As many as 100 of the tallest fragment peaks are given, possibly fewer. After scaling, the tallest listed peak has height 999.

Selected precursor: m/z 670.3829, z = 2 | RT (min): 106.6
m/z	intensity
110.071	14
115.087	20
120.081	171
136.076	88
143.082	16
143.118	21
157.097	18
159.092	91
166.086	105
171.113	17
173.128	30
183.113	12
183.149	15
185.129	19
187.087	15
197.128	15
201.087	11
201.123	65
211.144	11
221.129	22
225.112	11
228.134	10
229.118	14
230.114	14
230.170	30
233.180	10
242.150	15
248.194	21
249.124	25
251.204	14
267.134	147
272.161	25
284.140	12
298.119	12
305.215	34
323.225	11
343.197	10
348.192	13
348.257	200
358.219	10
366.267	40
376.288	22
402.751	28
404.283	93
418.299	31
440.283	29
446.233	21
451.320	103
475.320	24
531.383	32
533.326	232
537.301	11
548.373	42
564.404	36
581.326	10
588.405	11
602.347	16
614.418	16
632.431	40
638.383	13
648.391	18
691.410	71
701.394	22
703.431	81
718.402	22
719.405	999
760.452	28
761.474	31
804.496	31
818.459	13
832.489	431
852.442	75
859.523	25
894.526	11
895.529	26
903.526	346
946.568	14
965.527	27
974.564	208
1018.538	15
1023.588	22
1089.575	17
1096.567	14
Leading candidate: [TMTpro]-VEWIAAVTF, probability 0.99
Calculated mass: 1338.7508 Da
Explained intensity: 69%
Protein: CDGSH iron-sulfur domain-containing protein 1 (Cisd1, B0K020)
Residues: 11-19
Residues the ladder does not order: none
Peaks accounted for: [(115.09, "internal-AA-28"), (120.08, "Imm-F"), (143.08, "internal-AA"), (143.12, "internal-AV-28"), (159.09, "Imm-W"), (166.09, "y1"), (171.11, "internal-AV"), (173.13, "internal-VT-28"), (183.11, "internal-VT-18"), (185.13, "internal-IA"), (201.12, "internal-VT"), (242.15, "internal-AAV"), (249.12, "y2-18"), (267.13, "y2"), (272.16, "internal-AVT"), (305.22, "cleaved tag"), (343.20, "internal-AAVT"), (348.19, "y3-18"), (376.29, "a1"), (404.28, "b1"), (533.33, "b2"), (691.41, "a3"), (701.39, "b3-18"), (719.41, "b3"), (804.50, "a4"), (832.49, "b4"), (903.53, "b5"), (946.57, "a6"), (974.56, "b6")]

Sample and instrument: Sample origin: Rattus norvegicus. Sample conditions: material: hippocampus; time: young adult (8 weeks old at start); tmt mix: ethanol gavage and water gavage rats; fraction: 13. For digestion, trypsin was used. Spectra from Q Exactive HF.